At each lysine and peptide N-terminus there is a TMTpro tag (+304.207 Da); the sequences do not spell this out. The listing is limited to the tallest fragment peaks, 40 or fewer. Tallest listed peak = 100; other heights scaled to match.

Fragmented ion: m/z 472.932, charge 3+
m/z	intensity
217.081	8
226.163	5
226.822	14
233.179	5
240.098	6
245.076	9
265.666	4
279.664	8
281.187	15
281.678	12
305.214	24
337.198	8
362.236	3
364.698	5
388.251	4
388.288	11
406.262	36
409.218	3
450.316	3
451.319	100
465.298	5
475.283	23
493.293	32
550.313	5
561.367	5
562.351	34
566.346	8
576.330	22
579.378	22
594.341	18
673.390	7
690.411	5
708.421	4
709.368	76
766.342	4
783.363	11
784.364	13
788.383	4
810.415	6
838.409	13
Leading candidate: TSTDEQK (prob. 0.99)
PTMs: only the fixed ones
Cleavages seen: 6 of 6
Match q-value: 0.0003
Precursor neutral mass: 1415.774 Da
Stretches of unproven order: none
Ions assigned: 451.319: y_1, 226.163: y_1²⁺, 579.378: y_2, 708.421: y_3, 406.262: b_1, 493.293: b_2, 594.341: b_3, 709.368: b_4, 838.409: b_5, 561.367: y_2-H2O, 562.351: y_2-NH3, 281.678: y_2-NH3²⁺, 690.411: y_3-H2O, 475.283: b_2-H2O, 576.330: b_3-H2O, 465.298: a_2, 566.346: a_3, 810.415: a_5, 217.081: int. TD, 245.076: int. DE, 305.214: tag ion

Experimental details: The digestion used trypsin. The spectra were recorded on Orbitrap Fusion Lumos.